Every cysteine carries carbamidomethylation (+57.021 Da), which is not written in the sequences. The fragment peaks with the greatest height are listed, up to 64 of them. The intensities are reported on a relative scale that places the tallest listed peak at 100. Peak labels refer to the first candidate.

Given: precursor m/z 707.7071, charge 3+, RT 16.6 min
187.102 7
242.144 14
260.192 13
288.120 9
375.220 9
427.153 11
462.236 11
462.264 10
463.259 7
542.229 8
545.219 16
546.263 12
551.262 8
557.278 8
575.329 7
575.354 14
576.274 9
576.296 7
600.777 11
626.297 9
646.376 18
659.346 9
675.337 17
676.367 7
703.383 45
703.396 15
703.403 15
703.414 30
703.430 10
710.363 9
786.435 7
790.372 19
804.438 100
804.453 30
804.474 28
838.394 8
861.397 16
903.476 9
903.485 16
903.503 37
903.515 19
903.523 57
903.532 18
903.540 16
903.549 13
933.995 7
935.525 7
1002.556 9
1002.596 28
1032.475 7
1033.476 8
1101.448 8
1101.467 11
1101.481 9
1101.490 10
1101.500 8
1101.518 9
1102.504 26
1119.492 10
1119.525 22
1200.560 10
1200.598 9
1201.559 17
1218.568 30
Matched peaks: y2 = 260.192, y3 = 375.220, y4 = 462.264, y5 = 575.329, y6 = 646.376, y7 = 703.396, y8 = 804.453, y9 = 903.515, y10 = 1002.596, b4 = 462.236, b5 = 576.274, b6 = 675.337, b7 = 790.372, b8 = 861.397, b10 = 1032.475, b11 = 1119.492, b12 = 1218.568, y8-H2O = 786.435, b11-H2O = 1101.500, b12-H2O = 1200.560, b12-NH3 = 1201.559, b10 M+1 = 1033.476
Candidate: LQGYNVDANGSVVTGALSDLK - 99%
Modifications: none
Monoisotopic mass: 2120.0750 Da
Precursor mass error: +11.5 ppm
Bonds covered: 15 of 20
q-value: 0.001
Residues the ladder does not order: L1-Y4, N9-G10, L20-K21

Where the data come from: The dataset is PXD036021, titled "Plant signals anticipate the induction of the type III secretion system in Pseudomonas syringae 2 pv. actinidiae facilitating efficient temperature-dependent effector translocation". The material is from Pseudomonas syringae. Conditions of this sample: material: culture supernatant (secretome); medium: hrp-inducing minimal medium (HIM). For digestion, trypsin was used. The mass spectrometer was TripleTOF 5600.